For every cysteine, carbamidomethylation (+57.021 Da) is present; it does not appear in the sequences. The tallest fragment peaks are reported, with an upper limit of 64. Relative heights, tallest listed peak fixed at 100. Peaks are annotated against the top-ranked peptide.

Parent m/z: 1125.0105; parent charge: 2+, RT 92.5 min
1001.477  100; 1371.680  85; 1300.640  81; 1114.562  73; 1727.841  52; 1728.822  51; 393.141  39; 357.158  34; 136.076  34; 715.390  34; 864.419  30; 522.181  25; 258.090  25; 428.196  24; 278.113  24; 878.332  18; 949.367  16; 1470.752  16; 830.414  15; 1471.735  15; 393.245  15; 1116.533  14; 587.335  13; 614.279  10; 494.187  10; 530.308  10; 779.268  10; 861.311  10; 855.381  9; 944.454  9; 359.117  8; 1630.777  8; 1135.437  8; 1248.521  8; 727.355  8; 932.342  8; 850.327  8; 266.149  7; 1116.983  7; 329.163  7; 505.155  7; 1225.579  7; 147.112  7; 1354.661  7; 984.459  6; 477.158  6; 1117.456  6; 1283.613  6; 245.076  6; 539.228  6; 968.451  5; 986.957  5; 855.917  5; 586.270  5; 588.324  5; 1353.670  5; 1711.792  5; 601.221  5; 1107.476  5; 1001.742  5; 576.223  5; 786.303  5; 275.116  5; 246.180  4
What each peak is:
ion	m/z
imm(Y)	136.076
y1	147.112
internal DE	245.076
y2	246.180
internal PC	258.090
b2	278.113
internal PCV	357.158
internal NDE	359.117
b3	393.141
y3	393.245
internal PCVA	428.196
a4	494.187
b4-NH3	505.155
b4	522.181
y4	530.308
y5	587.335
b5-H2O	601.221
y7	715.390
y14-NH3²⁺	727.355
b6	779.268
y8	830.414
y16-NH3²⁺	855.917
b7-NH3	861.311
y16²⁺	864.419
b7	878.332
b8-NH3	932.342
y9	944.454
b8	949.367
y10-NH3	984.459
y10	1001.477
y11	1114.562
b9-H2O	1117.456
b9	1135.437
b10	1248.521
y12-NH3	1283.613
y12	1300.640
y13-H2O	1353.670
y13-NH3	1354.661
y13	1371.680
y14	1470.752
y15	1630.777
y16	1727.841
Sequence: YNDEPCVAWLGNDGAGHFVK - secure
Modifications: only the fixed ones
Elemental formula: C100H141N27O31S
Calculated mass: 2248.0008 Da
Intensity explained: 82%
Cleavages seen: 17 of 19
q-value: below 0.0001

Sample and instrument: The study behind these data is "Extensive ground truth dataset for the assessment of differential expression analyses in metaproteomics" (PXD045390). The proteins had been digested by trypsin. These are HCD spectra acquired on Orbitrap Exploris 480.